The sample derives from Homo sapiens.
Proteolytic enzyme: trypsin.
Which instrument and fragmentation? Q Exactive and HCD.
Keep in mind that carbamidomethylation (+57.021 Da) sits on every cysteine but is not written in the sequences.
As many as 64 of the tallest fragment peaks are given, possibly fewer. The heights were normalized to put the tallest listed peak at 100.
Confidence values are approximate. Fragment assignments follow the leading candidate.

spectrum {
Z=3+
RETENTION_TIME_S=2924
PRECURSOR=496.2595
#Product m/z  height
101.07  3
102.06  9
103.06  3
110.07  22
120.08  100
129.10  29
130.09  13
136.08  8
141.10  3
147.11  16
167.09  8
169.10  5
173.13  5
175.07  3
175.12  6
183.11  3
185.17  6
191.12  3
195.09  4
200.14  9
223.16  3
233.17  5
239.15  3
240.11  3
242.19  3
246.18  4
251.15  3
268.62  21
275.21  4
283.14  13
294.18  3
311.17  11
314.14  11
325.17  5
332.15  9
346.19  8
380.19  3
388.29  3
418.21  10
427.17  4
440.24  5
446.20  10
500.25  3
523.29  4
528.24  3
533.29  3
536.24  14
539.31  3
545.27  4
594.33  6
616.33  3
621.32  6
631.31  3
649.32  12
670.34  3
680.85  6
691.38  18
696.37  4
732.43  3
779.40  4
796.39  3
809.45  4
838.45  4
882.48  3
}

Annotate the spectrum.
147.11 (y1 +K); 246.18 (y2 +V); 523.29 (y4 +NY); 691.38 (y6 +PA); 346.19 (y6^2+); 838.45 (y7 +F); 195.09 (b2 +HG); 332.15 (b3 +H); 240.11 (b4^2+ +F); 536.24 (b5 +G); 268.62 (b5^2+); 649.32 (b6 +L); 325.17 (b6^2+); 796.39 (b7 +F); 129.10 (y1-H2O); 130.09 (y1-NH3); 314.14 (b3-H2O); 631.31 (b6-H2O); 167.09 (a2); 621.32 (a6); 141.10 (PA-CO internal); 169.10 (PA internal); 283.14 (PAN internal); 446.20 (PANY internal); 545.27 (PANYV internal); 110.07 (immonium H); 120.08 (immonium F); 136.08 (immonium Y)

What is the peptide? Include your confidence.
HGHFGLFPANYVK, confident, 99%

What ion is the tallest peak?
That peak, m/z 120.08, is immonium F: the immonium ion of phenylalanine.

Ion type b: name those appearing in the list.
b2, b3, b4, b5, b6 and b7.

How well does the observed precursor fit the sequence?
The calculated m/z equals 496.2578; accordingly, the error equals +3.3 ppm.